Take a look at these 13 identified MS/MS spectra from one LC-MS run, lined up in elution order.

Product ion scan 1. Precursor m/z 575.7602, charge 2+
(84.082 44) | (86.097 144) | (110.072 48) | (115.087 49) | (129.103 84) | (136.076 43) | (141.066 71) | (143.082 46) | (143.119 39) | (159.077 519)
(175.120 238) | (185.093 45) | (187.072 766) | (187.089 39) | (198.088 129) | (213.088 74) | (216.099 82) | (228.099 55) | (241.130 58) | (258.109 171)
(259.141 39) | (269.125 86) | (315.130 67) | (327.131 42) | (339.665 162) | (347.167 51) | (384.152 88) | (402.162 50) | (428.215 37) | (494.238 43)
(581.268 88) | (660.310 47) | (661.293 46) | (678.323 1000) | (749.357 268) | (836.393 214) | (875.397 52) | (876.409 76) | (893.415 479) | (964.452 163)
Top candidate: DAAGSAPSFGDR
Assignment confidence: high
Modified residues: none
Precursor mass error: +0.7 ppm
Peak annotations: y6 (678.323); b2 (187.072); a2 (159.077); y9 (893.415); y7 (749.357); y1 (175.120); y8 (836.393); b3 (258.109); y10 (964.452); y6²⁺ (339.665); internal-AGS-H2O (198.088); b5-H2O (384.152); y5 (581.268); internal-AGS (216.099); b4 (315.130); y9-H2O (875.397); y3 (347.167); b5 (402.162); internal-AA-CO (115.087); y6-H2O (660.310); internal-AA (143.082); y6-NH3 (661.293); internal-PS (185.093); y4 (494.238)

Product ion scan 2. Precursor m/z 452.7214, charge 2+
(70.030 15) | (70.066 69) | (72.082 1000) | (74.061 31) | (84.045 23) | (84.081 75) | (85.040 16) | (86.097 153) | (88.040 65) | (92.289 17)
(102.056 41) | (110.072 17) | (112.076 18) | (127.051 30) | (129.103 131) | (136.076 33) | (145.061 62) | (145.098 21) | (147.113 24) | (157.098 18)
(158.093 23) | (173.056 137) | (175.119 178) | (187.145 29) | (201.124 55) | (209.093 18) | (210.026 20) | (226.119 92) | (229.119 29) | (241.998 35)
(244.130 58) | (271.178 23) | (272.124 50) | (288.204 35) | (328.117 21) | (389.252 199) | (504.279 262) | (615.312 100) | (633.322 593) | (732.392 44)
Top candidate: DGVEDTLR
Assignment confidence: high
Modified residues: none
Precursor mass error: -1.7 ppm
Peak annotations: imm. V (72.082); y5 (633.322); y4 (504.279); y3 (389.252); y1 (175.119); imm. L/I (86.097); b2 (173.056); internal-GV-CO (129.103); y5-H2O (615.312); a1 (88.040); a2 (145.061); a3 (244.130); internal-VE-CO (201.124); b3 (272.124); y6 (732.392); imm. E (102.056); y2 (288.204); imm. T (74.061); internal-VE (229.119); y1-NH3 (158.093); y2-NH3 (271.178); imm. E-H2O (84.045); internal-GV (157.098)

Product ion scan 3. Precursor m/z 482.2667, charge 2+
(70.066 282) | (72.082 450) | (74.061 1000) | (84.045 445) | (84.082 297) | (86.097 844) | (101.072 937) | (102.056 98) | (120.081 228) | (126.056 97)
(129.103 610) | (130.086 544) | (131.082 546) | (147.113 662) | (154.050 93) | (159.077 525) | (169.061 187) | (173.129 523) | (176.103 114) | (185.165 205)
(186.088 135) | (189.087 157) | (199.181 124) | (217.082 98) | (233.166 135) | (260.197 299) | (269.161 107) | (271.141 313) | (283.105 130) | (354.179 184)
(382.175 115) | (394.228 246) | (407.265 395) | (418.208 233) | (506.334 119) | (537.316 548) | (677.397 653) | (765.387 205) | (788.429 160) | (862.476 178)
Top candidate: TGQGNVFIK
Assignment confidence: high
Modified residues: none
Precursor mass error: +0.3 ppm
Peak annotations: a1 (74.061); imm. Q (101.072); imm. L/I (86.097); y1 (147.113); y6 (677.397); y1-H2O (129.103); a2 (131.082); y1-NH3 (130.086); b2 (159.077); imm. V (72.082); imm. Q-NH3 (84.045); y3 (407.265); internal-GNV (271.141); y2 (260.197); imm. K-NH3 (84.082); internal-GNVF (418.208); imm. F (120.081); y8 (862.476); y7-NH3 (788.429); internal-GQ (186.088); y4 (506.334)

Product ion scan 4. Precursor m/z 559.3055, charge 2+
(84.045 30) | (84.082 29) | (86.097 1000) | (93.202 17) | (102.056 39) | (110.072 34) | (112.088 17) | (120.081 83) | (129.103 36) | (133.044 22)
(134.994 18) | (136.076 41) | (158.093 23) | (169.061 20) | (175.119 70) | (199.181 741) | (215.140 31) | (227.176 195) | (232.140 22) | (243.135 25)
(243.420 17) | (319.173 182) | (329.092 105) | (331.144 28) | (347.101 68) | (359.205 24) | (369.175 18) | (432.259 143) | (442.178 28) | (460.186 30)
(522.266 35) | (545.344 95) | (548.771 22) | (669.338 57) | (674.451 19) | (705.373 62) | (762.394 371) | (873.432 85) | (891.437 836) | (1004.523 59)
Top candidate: LIEGC(cam)LISGR
Assignment confidence: high
Modified residues: carbamidomethylation on C5
Precursor mass error: +0.3 ppm
Peak annotations: imm. L/I (86.097); y8 (891.437); a2 (199.181); y7 (762.394); b2 (227.176); y3 (319.173); y4 (432.259); internal-EGC(cam)-H2O (329.092); y5 (545.344); y8-H2O (873.432); y1 (175.119); internal-EGC(cam) (347.101); y6 (705.373); y9 (1004.523); imm. E (102.056); internal-IE-CO (215.140); imm. E-H2O (84.045); internal-IEGC(cam) (460.186); internal-GC(cam)L (331.144); internal-IE (243.135); y1-NH3 (158.093); imm. C(cam) (133.044); y2 (232.140); imm. R-NH3 (112.088)

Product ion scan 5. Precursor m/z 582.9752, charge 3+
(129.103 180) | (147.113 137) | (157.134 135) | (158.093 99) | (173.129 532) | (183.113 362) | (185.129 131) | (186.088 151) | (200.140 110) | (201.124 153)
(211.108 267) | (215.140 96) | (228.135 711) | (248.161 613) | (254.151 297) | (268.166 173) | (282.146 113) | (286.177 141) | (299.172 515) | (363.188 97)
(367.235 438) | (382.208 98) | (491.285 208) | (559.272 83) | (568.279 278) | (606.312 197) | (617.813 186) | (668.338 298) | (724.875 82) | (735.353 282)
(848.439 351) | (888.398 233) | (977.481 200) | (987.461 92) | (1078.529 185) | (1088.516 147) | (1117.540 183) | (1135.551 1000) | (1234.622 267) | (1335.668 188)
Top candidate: LNALTVGTELEDKDTK
Assignment confidence: high
Modified residues: none
Precursor mass error: -0.5 ppm
Peak annotations: y10 (1135.551); b2 (228.135); y2 (248.161); internal-TV-CO (173.129); b3 (299.172); internal-TV-H2O (183.113); y7 (848.439); y12²⁺ (668.338); y6 (735.353); y10²⁺ (568.279); b2-NH3 (211.108); y11 (1234.622); y4 (491.285); y8 (977.481); y5 (606.312); y12 (1335.668); y11²⁺ (617.813); y9 (1078.529); y10-H2O (1117.540); y1-H2O (129.103); internal-ALT-H2O (268.166); internal-TV (201.124); internal-NA (186.088); internal-ALT (286.177); y1 (147.113); internal-AL-CO (157.134); internal-AL (185.129); b3-NH3 (282.146); a2 (200.140); internal-NA-CO (158.093); y3 (363.188); internal-LT (215.140); y10-H2O²⁺ (559.272); y13²⁺ (724.875)

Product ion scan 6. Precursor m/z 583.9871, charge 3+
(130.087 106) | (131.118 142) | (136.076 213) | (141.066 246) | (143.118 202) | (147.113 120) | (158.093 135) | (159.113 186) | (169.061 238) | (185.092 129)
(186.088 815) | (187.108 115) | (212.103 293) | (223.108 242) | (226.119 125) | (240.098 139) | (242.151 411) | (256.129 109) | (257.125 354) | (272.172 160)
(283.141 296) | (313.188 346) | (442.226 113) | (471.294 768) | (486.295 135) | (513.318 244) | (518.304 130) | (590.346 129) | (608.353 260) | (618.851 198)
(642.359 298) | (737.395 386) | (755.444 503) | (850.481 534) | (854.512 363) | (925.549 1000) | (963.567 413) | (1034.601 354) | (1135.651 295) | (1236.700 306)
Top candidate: ANAASVTTALIEHPQVK
Assignment confidence: high
Modified residues: none
Precursor mass error: -1.5 ppm
Peak annotations: b2 (186.088); y4 (471.294); y7 (850.481); y8 (963.567); y6 (737.395); y9 (1034.601); b3 (257.125); y11 (1236.700); y10 (1135.651); y5 (608.353); b2-NH3 (169.061); y11²⁺ (618.851); internal-SV-CO (159.113); b3-NH3 (240.098); a2 (158.093); internal-PQ (226.119); y1 (147.113); internal-SV (187.108); y1-NH3 (130.087)

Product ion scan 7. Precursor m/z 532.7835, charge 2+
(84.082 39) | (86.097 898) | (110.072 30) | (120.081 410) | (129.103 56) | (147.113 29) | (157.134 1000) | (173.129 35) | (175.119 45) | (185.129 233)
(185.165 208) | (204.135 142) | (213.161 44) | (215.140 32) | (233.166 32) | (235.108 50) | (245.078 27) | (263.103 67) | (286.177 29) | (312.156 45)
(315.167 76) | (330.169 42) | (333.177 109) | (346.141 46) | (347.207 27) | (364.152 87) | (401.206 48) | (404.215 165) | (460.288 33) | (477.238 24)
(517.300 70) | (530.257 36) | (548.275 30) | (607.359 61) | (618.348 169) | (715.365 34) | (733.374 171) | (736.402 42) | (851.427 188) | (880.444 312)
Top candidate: AIFDTLAEGK
Assignment confidence: high
Modified residues: none
Precursor mass error: -2.4 ppm
Peak annotations: a2 (157.134); imm. L/I (86.097); imm. F (120.081); y8 (880.444); b2 (185.129); y7 (733.374); y6 (618.348); y4 (404.215); y2 (204.135); y3 (333.177); internal-FDT (364.152); y3-H2O (315.167); y5 (517.300); internal-FD (263.103); y1-H2O (129.103); internal-FD-CO (235.108); internal-DTLA (401.206); internal-FDT-H2O (346.141); internal-DTL-H2O (312.156); internal-DTL (330.169); imm. K-NH3 (84.082); b5-H2O (530.257); y7-H2O (715.365); internal-TL (215.140); b5 (548.275); internal-TLA (286.177); y1 (147.113); internal-IFDT (477.238)

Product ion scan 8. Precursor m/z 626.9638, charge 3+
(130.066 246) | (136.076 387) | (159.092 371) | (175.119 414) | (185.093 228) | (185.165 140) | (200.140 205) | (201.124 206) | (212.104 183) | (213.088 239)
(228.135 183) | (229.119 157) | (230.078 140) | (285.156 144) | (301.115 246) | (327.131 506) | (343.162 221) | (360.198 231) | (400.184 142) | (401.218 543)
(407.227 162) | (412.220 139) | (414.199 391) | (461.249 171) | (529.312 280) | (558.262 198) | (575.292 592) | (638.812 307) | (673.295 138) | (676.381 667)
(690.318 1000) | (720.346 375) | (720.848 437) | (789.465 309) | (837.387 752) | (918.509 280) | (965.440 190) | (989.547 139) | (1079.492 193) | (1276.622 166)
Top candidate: DPNIYGDDAEIFKPER
Assignment confidence: fairly high
Modified residues: none
Precursor mass error: -5.3 ppm
Peak annotations: y5 (676.381); y3 (401.218); b3 (327.131); y12²⁺ isotope (720.848); y1 (175.119); imm. Y (136.076); y12²⁺ (720.346); y6 (789.465); y11²⁺ (638.812); y7 (918.509); y4 (529.312); b2 (213.088); a2 (185.093); internal-NI-CO (200.140); internal-NI (228.135); internal-PN (212.104); y11 (1276.622); y8 (989.547)
Looks chimeric with: LDNAVWTNQFDNTANR [z=3] - b2 (229.119); b3 (343.162); y3 (360.198); b4 (414.199); y4 (461.249); y5 (575.292); y6 (690.318); y7 (837.387); y9 (1079.492)

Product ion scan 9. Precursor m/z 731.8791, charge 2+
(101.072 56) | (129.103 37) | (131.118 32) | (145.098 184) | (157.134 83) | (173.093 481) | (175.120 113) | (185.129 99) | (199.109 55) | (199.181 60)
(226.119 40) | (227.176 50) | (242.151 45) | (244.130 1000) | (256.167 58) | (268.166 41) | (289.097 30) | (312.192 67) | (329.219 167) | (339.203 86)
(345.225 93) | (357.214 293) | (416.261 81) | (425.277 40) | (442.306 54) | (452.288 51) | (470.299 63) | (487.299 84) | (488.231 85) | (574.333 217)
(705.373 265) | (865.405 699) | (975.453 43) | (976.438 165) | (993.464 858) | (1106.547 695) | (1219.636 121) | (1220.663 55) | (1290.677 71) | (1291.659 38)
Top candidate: TAALLQC(cam)MSAAGIR
Assignment confidence: high
Modified residues: carbamidomethylation on C7
Precursor mass error: +0.3 ppm
Peak annotations: b3 (244.130); y9 (993.464); y8 (865.405); y10 (1106.547); b2 (173.093); b4 (357.214); y7 (705.373); y6 (574.333); a2 (145.098); a4 (329.219); y9-NH3 (976.438); y11 (1219.636); y1 (175.120); internal-AL (185.129); y3 (345.225); b4-H2O (339.203); y9-H2O²⁺ (488.231); y5 (487.299); internal-AL-CO (157.134); y4 (416.261); y12 (1290.677); b5 (470.299); internal-LL-CO (199.181); internal-AAL (256.167); imm. Q (101.072); a5 (442.306); b5-H2O (452.288); internal-LL (227.176); internal-LQ (242.151); y9-H2O (975.453); b3-H2O (226.119); internal-QC(cam) (289.097)

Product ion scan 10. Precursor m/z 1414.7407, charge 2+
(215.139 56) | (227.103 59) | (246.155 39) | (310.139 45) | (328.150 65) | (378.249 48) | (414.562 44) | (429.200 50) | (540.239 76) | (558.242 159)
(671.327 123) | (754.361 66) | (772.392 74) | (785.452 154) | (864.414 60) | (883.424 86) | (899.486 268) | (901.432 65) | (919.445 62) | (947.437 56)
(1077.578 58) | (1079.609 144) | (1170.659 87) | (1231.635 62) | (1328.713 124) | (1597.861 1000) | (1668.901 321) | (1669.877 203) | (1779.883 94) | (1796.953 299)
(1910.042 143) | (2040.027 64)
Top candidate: TIFPETTEIQAPATSASAINPSELLAR
Assignment confidence: fairly high
Modified residues: none
Precursor mass error: +2.3 ppm
Peak annotations: y16 (1597.861); y17 (1668.901); y18 (1796.953); y8 (899.486); internal-PETTE (558.242); y7 (785.452); y19 (1910.042); y13 (1328.713); b6-H2O (671.327); y11 (1170.659); b7-H2O (772.392); internal-PET (328.150); b8-H2O (901.432); b11 (1231.635); b8 (919.445); internal-PE (227.103); b2 (215.139); internal-PETT (429.200); internal-PET-H2O (310.139); y2 (246.155)

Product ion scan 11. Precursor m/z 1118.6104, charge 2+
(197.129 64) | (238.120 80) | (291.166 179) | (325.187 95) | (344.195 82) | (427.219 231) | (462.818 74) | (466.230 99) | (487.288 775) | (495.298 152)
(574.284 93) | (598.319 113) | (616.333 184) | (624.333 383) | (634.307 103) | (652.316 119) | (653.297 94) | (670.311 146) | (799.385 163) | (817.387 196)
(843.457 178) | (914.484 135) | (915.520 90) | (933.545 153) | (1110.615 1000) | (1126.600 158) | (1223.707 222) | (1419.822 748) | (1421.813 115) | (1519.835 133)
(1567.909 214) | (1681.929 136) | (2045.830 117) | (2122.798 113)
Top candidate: WGPTLDFPVIPVAGAVEPVSGK
Assignment confidence: fairly high
Modified residues: none
Precursor mass error: +5.5 ppm
Peak annotations: y12 (1110.615); y5 (487.288); y15 (1419.822); internal-PTLD (427.219); y13 (1223.707); b7 (817.387); y6 (616.333); y3 (291.166); y9 (843.457); b7-H2O (799.385); b10 (1126.600); b6 (670.311); y17 (1681.929); y10 (914.484); b6-H2O (652.316); y6-H2O (598.319); internal-PVAG (325.187); internal-PTLDF (574.284); internal-FPV (344.195); internal-PV (197.129)

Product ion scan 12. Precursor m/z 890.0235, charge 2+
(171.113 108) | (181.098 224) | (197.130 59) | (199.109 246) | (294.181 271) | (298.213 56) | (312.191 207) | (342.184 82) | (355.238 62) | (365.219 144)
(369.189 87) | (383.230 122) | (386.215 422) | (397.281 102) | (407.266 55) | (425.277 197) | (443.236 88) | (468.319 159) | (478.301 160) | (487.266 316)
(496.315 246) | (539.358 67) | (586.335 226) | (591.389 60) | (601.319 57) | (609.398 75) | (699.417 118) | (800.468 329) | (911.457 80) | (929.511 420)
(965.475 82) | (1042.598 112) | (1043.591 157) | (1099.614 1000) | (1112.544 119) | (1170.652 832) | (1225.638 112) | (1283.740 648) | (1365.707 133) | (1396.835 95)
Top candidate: LAPTILAGLETIVTPGGR
Assignment confidence: high
Modified residues: none
Precursor mass error: +1.3 ppm
Peak annotations: y11 (1099.614); y12 (1170.652); y13 (1283.740); y4 (386.215); y9 (929.511); y8 (800.468); y5 (487.266); internal-PTI-H2O (294.181); b5 (496.315); internal-PT (199.109); y6 (586.335); internal-PT-H2O (181.098); internal-PTI (312.191); internal-PTIL (425.277); b5-H2O (478.301); a5 (468.319); b4-H2O (365.219); b4 (383.230); y7 (699.417); y10 (1042.598); internal-GL (171.113); y14 (1396.835); y4-NH3 (369.189); b6 (609.398); a4 (355.238); b6-H2O (591.389); internal-ILA (298.213)

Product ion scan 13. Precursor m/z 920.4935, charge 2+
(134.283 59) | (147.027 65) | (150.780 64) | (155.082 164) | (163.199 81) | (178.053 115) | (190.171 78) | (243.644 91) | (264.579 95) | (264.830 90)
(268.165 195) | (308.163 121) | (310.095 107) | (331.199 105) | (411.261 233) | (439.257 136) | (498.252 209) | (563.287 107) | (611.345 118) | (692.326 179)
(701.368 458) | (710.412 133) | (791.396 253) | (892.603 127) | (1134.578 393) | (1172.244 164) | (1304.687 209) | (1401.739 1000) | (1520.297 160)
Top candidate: (pyro)-QTLIPGLTEIVETMSPK
Assignment confidence: fairly high
Modified residues: cyclisation to pyroglutamate on the N-terminus
Precursor mass error: +1.4 ppm
Peak annotations: y13 (1401.739); y13²⁺ (701.368); y10 (1134.578); y7 (791.396); a4 (411.261); y12 (1304.687); internal-IPG (268.165); y6 (692.326); internal-PG (155.082); b4 (439.257); b3-H2O (308.163); internal-PGLTEI (611.345); y5 (563.287); y3 (331.199)

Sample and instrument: Source organism: Fusarium graminearum. Conditions of this sample: extract: stress granule-enriched fraction. Enzymatic digestion was performed using trypsin. Source instrument: Q Exactive.